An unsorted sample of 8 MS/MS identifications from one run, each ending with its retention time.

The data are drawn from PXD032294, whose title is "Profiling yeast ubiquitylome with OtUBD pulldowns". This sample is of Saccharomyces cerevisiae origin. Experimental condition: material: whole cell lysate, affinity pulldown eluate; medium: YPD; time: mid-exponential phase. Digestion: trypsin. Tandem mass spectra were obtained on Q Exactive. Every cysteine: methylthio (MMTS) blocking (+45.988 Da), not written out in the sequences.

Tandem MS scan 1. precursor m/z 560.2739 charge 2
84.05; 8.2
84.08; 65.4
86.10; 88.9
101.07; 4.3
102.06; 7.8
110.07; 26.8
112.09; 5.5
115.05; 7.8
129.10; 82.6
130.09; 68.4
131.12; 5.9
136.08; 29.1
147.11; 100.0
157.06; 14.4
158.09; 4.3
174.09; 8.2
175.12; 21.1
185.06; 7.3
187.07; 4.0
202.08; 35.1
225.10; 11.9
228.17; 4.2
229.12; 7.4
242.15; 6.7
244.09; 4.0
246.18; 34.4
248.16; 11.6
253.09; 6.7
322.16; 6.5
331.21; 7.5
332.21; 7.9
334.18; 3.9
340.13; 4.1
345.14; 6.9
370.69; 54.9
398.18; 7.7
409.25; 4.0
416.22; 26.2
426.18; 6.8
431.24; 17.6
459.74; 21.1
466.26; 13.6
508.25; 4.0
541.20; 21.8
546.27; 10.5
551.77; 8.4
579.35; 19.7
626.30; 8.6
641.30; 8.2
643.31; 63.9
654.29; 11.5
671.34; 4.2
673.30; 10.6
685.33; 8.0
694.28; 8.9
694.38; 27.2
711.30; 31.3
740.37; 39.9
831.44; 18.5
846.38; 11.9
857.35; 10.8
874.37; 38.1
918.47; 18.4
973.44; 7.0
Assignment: SNSHDLGYVK (0.99)
Peak labels: y1 147.11, y2 246.18, y3 409.25, y4 466.26, y5 579.35, y6 694.38, y7 831.44, y7^2+ 416.22, y8 918.47, y8^2+ 459.74, b2 202.08, b4 426.18, b5 541.20, b6 654.29, b7 711.30, b8 874.37, b9 973.44, y1-H2O 129.10, y1-NH3 130.09, y2-H2O 228.17, y9-NH3^2+ 508.25, b2-NH3 185.06, b7-NH3 694.28, b8-NH3 857.35, a2 174.09, a8 846.38, precursor-NH3^2+ 551.77, SH internal 225.10, DL internal 229.12, HD internal 253.09, LGY internal 334.18, SHD internal 340.13, immonium K-NH3 84.08, immonium L/I 86.10, immonium H 110.07, immonium Y 136.08
RT (min): 37.9

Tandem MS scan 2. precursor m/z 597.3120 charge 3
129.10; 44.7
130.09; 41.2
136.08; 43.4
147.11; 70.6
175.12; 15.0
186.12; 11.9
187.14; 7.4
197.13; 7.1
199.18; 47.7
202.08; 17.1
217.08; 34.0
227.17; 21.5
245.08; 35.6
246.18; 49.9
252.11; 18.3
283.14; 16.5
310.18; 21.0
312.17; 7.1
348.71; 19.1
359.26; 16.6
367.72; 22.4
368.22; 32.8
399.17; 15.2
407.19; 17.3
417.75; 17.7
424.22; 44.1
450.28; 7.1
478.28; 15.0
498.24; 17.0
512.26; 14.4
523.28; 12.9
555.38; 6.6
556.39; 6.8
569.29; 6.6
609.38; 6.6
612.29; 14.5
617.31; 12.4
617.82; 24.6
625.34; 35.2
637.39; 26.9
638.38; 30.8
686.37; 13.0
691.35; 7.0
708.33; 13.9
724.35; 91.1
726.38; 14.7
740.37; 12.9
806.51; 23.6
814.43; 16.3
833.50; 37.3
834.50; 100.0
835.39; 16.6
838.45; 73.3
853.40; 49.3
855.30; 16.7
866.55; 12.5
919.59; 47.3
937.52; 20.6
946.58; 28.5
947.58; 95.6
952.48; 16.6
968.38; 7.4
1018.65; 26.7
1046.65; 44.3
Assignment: LINHFVNVESNVNYK (0.99)
Peak labels: y1 147.11, y2 310.18, y3 424.22, y4 523.28, y6 724.35, y7 853.40, y8 952.48, b2 227.17, b4 478.28, b5 625.34, b7 838.45, b8 937.52, y1-H2O 129.10, y1-NH3 130.09, y3-NH3 407.19, y7-H2O 835.39, a2 199.18, a4 450.28, NHF internal 399.17, NHFV internal 498.24, INHF internal 512.26, immonium Y 136.08
RT (min): 88.7

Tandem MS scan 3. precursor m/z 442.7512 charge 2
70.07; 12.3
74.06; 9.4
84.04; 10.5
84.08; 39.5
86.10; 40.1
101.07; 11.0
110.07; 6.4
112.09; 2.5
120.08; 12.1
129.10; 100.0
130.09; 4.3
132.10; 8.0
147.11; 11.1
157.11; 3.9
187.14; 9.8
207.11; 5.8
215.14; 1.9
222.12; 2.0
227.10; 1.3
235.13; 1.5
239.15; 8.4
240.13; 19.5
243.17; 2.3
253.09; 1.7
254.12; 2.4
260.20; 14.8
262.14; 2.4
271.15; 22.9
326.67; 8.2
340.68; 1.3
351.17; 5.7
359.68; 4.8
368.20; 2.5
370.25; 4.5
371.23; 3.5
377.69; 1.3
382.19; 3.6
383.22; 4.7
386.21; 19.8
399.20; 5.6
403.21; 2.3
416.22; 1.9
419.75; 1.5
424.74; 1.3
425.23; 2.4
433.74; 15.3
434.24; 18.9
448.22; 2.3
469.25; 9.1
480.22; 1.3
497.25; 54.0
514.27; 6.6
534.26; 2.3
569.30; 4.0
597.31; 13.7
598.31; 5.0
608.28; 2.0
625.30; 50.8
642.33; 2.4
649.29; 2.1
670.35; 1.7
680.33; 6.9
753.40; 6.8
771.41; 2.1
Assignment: RNPEQKI (0.99)
Peak labels: y1 132.10, y2 260.20, b2 271.15, b3 368.20, b4 497.25, b5 625.30, b6 753.40, y2-NH3 243.17, y3-H2O 370.25, y3-NH3 371.23, b2-NH3 254.12, b4-NH3 480.22, b5-NH3 608.28, a4 469.25, a5 597.31, precursor-H2O^2+ 433.74, precursor-NH3^2+ 434.24, PE internal 227.10, immonium P 70.07, immonium E-H2O 84.04, immonium K-NH3 84.08, immonium L/I 86.10, immonium Q 101.07, immonium R-NH3 112.09
RT (min): 24.4

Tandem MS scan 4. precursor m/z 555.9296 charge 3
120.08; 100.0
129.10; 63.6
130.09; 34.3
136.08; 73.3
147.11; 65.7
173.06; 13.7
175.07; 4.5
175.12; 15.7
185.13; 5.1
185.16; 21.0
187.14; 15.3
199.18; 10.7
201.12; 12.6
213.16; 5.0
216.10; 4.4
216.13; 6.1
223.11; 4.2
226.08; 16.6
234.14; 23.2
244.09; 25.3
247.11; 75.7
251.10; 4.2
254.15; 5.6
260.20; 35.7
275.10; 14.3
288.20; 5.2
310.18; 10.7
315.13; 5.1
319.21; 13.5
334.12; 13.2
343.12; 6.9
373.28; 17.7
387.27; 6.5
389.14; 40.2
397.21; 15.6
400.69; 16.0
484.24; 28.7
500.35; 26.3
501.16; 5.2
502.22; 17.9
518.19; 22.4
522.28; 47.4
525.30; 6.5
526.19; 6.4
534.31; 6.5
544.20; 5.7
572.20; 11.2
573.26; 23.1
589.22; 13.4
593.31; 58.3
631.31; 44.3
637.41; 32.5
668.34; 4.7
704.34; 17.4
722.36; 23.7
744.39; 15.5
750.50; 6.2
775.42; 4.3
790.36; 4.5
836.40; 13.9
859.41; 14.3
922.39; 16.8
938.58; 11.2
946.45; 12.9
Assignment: SKGNDAFSDLFSYSK (0.99)
Peak labels: y1 147.11, y2 234.14, y3 397.21, y4 484.24, y5 631.31, y6 744.39, y7 859.41, y8 946.45, b2 216.13, b5 502.22, b6 573.26, b9 922.39, y1-H2O 129.10, y1-NH3 130.09, immonium F 120.08, immonium Y 136.08
RT (min): 119.6

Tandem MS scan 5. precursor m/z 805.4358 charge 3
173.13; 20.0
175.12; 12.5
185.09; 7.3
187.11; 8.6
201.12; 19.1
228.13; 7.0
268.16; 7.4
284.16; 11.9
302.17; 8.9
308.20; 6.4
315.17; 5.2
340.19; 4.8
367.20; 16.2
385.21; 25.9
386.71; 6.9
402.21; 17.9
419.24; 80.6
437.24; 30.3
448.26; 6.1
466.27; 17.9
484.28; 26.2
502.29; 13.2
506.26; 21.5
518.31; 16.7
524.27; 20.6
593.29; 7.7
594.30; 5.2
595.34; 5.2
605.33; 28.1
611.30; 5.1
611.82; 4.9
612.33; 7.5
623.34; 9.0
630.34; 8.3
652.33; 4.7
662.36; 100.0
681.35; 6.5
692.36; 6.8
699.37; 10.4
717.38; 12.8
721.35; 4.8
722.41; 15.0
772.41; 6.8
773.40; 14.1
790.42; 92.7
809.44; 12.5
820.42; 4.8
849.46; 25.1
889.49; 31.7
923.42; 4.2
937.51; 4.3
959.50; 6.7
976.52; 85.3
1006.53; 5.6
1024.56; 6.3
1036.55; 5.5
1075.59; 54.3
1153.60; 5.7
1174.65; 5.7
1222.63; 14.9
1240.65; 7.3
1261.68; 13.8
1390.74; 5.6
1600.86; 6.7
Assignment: SLTTVQSPPLESVVSVQGSVPFR (0.99)
Peak labels: y1 175.12, y3 419.24, y4 518.31, y5 605.33, y6 662.36, y7 790.42, y8 889.49, y9 976.52, y10 1075.59, y11 1174.65, y12 1261.68, y13 1390.74, y15 1600.86, y16^2+ 849.46, b2 201.12, b3 302.17, b5 502.29, b6 630.34, b7 717.38, b10 1024.56, b11 1153.60, b12 1240.65, y3-NH3 402.21, y7-H2O 772.41, y7-NH3 773.40, y7-H2O^2+ 386.71, y9-NH3 959.50, b3-H2O 284.16, b4-H2O 385.21, b5-H2O 484.28, b6-H2O 612.33, b7-H2O 699.37, b12-H2O 1222.63, a2 173.13, SP internal 185.09, SV internal 187.11, VQ internal 228.13, PPL internal 308.20, VQS internal 315.17, PLE internal 340.19, PPLE internal 437.24, PPLES internal 524.27, PPLESV internal 623.34
RT (min): 144.9

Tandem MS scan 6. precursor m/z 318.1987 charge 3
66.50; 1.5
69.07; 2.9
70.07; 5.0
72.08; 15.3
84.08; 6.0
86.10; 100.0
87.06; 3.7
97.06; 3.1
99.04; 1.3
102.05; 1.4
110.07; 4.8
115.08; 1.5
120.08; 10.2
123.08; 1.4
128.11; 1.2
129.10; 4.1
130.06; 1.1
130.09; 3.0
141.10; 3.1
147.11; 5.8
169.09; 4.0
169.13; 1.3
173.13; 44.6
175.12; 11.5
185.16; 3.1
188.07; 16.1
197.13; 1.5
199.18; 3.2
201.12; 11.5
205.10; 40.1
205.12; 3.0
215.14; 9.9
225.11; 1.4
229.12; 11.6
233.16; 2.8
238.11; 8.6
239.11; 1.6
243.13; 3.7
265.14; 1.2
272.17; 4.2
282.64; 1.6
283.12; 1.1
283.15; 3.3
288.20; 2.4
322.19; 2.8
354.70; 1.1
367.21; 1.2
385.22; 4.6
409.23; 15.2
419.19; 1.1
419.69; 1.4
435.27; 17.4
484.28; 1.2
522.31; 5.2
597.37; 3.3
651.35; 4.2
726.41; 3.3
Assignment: ILELVHTK (0.98)
Peak labels: y1 147.11, y3 385.22, y4 484.28, y5 597.37, y6 726.41, y1-H2O 129.10, y1-NH3 130.09, y3-H2O 367.21, y6-H2O^2+ 354.70, a2 199.18, immonium V 72.08, immonium K-NH3 84.08, immonium L/I 86.10, immonium E 102.05, immonium H 110.07
RT (min): 66.1

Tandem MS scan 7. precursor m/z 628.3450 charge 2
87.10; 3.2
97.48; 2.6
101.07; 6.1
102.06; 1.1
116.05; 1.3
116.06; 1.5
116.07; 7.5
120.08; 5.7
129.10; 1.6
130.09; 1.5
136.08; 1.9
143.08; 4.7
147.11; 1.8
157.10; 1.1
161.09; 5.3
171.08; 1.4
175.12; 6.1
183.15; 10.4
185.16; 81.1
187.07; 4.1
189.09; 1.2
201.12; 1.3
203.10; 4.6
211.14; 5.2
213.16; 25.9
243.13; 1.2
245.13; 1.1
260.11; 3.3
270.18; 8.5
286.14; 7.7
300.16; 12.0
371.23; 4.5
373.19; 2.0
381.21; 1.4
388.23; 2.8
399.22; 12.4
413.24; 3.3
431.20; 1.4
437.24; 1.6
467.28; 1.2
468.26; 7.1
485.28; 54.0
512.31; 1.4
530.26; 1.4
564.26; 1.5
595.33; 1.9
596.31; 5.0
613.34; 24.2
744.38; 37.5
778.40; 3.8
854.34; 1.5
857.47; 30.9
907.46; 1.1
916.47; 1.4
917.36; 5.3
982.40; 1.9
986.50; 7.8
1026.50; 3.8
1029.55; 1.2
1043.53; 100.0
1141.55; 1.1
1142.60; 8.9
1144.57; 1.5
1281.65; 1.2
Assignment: IVGELMQPGGVR (0.99)
Peak labels: y1 175.12, y4 388.23, y5 485.28, y6 613.34, y7 744.38, y8 857.47, y9 986.50, y10 1043.53, y11 1142.60, b2 213.16, b3 270.18, b4 399.22, b5 512.31, y5-NH3 468.26, y6-NH3 596.31, y10-NH3 1026.50, b4-H2O 381.21, b9-H2O 907.46, a2 185.16, a4 371.23, VG-CO internal 129.10, VG internal 157.10, GE internal 187.07, EL internal 243.13, LM internal 245.13, MQ internal 260.11, VGE internal 286.14, GEL internal 300.16, LMQ internal 373.19, GELM internal 431.20, immonium Q 101.07, immonium E 102.06
RT (min): 83.0

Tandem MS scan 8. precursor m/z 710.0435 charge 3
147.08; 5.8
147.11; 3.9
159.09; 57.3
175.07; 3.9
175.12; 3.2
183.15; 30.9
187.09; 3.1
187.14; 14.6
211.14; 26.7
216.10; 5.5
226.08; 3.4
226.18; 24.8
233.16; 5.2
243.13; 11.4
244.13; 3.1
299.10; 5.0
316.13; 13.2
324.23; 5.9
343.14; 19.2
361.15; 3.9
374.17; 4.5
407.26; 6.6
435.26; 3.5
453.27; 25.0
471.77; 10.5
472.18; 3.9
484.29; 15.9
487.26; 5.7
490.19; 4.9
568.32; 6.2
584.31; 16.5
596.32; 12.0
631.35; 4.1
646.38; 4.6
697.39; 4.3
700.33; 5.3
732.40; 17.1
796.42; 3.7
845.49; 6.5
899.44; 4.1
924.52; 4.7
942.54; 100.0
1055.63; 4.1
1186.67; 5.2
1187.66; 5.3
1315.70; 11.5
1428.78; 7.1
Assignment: SSWEPLLEMIPITFHLSK (0.99)
Peak labels: y1 147.11, y4 484.29, y5 631.35, y6 732.40, y7 845.49, y8 942.54, y8^2+ 471.77, y9 1055.63, y10 1186.67, y11 1315.70, y12 1428.78, b2 175.07, b3 361.15, b4 490.19, b6 700.33, y8-H2O 924.52, b3-H2O 343.14, b4-H2O 472.18, a2 147.08, PL-CO internal 183.15, PL internal 211.14, LE internal 243.13, WE internal 316.13, PLL internal 324.23, LEM internal 374.17, EPLL internal 453.27, LLEM internal 487.26, PLLEM internal 584.31, PITFH internal 596.32, PLLEMI internal 697.39, immonium W 159.09
RT (min): 167.0